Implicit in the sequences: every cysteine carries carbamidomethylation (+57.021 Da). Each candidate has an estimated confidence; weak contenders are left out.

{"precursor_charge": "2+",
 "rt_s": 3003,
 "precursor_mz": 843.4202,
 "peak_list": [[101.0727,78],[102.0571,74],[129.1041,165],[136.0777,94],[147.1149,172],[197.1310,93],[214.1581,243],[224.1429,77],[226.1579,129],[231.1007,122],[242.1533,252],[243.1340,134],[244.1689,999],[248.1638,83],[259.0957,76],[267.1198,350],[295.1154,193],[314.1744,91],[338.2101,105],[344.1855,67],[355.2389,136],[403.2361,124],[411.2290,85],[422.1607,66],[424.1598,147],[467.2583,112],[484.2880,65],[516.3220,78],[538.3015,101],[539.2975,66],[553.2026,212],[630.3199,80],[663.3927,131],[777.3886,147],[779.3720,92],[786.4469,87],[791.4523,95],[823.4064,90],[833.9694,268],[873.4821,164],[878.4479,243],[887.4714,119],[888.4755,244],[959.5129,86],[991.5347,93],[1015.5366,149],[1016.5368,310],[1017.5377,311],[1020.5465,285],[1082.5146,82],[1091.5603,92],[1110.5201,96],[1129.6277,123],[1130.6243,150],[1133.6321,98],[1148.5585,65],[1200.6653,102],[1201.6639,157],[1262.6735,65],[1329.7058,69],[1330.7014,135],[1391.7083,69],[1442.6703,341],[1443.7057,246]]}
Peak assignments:
* 244.1689 = y2
* 267.1198 = a2
* 1442.6703 = b12
* 1020.5465 = y9
* 553.2026 = b4
* 295.1154 = b2
* 147.1149 = y1
* 129.1041 = y1-H2O
* 873.4821 = y8
* 424.1598 = b3
* 226.1579 = y2-H2O
* 1133.6321 = y10
* 136.0777 = imm(Y)
* 786.4469 = y7
* 102.0571 = imm(E)
* 422.1607 = int(YEE)
* 1262.6735 = y11
Peptide candidates:
- MYEEIFSGLEKDPK 0.99
PTMs: none | Taxon: Brochothrix thermosphacta | Neutral mass: 1684.826 Da
Looks chimeric with: QLLEALGAPEHLYTK, 2+, precursor 841.97. Ions: b2 242.1533, y2 248.1638, b3 355.2389, y3 411.2290, y7 887.4714, y9 1015.5366

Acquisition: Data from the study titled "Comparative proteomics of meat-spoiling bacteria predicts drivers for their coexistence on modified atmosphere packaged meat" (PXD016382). Recorded for this sample: material: bacterial cells; medium: meat simulation medium; time: exponential growth phase. The peptides result from digestion with trypsin. The instrument was Q Exactive HF-X, and the fragmentation method was HCD.